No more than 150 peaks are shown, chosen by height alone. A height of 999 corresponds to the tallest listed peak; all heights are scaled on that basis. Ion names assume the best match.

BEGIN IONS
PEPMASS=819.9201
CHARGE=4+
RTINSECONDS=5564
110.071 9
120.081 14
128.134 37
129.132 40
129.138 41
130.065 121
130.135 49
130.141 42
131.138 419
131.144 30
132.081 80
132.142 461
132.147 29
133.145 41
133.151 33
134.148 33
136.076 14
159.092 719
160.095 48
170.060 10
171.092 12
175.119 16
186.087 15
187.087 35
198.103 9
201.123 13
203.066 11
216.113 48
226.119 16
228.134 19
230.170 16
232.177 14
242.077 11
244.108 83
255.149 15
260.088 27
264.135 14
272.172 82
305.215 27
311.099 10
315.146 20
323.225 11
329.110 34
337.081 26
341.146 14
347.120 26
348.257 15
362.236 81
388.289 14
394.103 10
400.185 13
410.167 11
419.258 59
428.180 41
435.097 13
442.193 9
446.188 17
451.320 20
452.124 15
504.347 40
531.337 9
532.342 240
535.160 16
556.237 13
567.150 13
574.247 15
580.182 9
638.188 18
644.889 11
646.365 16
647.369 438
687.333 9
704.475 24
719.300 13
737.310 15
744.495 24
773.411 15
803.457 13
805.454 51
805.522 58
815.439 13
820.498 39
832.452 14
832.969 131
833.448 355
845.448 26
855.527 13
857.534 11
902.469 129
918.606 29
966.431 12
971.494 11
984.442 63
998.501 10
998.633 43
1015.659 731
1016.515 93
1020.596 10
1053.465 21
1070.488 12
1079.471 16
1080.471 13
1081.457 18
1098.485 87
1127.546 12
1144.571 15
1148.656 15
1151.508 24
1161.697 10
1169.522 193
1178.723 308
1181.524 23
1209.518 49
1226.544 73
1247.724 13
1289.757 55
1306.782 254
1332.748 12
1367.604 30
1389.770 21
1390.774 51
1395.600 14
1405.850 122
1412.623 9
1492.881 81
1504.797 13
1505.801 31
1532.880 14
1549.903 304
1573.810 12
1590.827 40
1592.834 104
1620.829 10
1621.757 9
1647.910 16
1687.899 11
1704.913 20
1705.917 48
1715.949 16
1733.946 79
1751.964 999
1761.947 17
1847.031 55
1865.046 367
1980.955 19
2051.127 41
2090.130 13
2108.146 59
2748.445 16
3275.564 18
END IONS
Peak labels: y13 at 1751.964; y6 at 1015.659; imm W at 159.092; tag reporter at 132.142; b4 at 647.369; tag reporter at 131.138; y14 at 1865.046; b5 at 833.448; y7 at 1178.723; y11 at 1549.903; y8 at 1306.782; b3 at 532.342; b8 at 1169.522; y12^2+ at 832.969; y9 at 1405.850; b7 at 1098.485; internal GW at 244.108; y2 at 272.172; y10 at 1492.881; b1 at 362.236; y13-H2O at 1733.946; b9 at 1226.544; b6 at 984.442; b2 at 419.258; y16 at 2108.146; y4 at 805.522; y14-H2O at 1847.031; y8-NH3 at 1289.757; a5 at 805.454; tag reporter at 130.135; b9-NH3 at 1209.518; imm W 13C at 160.095; internal GW-CO at 216.113; y6-NH3 at 998.633; tag reporter at 130.141; y15 at 2051.127; tag reporter at 133.145; tag reporter at 129.138; tag reporter at 129.132; a3 at 504.347; tag reporter at 128.134; tag reporter at 133.151; tag reporter at 134.148; tag reporter at 131.144; tag reporter at 132.147; y5 at 918.606; whole tag at 305.215; internal SDG at 260.088; internal C(+47.98)NA at 337.081; internal SDGS at 347.120; b8-H2O at 1151.508; y3 at 704.475; internal PITK(+304.21) at 744.495; internal AGW at 315.146; internal VQ at 228.134; b7-NH3 at 1081.457; y12-NH3 at 1647.910; y1 at 175.119; internal WC(+47.98)N at 452.124; internal NA at 186.087; imm Y at 136.076; y11-NH3 at 1532.880; b10-NH3 at 1395.600; b5-H2O at 815.439; y16-H2O at 2090.130; internal DWC(+47.98)N at 567.150; internal LS at 201.123; a7 at 1070.488; b6-H2O at 966.431; internal SD at 203.066; y8-H2O^2+ at 644.889; internal SDG-H2O at 242.077; internal C(+47.98)NAG at 394.103; y7-NH3 at 1161.697; b10 at 1412.623
What it could be: {"(+304.21)-GGLDWC(+47.98)NAGWLSDGSVQYPITK(+304.21)PR": "90%"}
Modified residues: a TMTpro tag on the N-terminus, trioxidation on C6 and a TMTpro tag on K22; Chemical formula: C133[13C]14H224N34[15N]4O44S; Calculated mass: 3275.6530 Da; Explained intensity: 82%; Bonds covered: 23 of 23; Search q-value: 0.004; From protein: Hyaluronan and proteoglycan link protein 1 (Hapln1, P03994); Residues: 200-223; Taxon: Rattus norvegicus

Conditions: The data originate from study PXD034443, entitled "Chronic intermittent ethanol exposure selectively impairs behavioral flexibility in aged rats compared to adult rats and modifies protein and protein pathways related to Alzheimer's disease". Derived from Rattus norvegicus. Sample conditions: material: hippocampus; time: aged (70 weeks old at start); tmt mix: ethanol gavage and water gavage rats; fraction: 7. The peptides come from proteins digested with trypsin. Measurements were performed with Q Exactive HF as the instrument.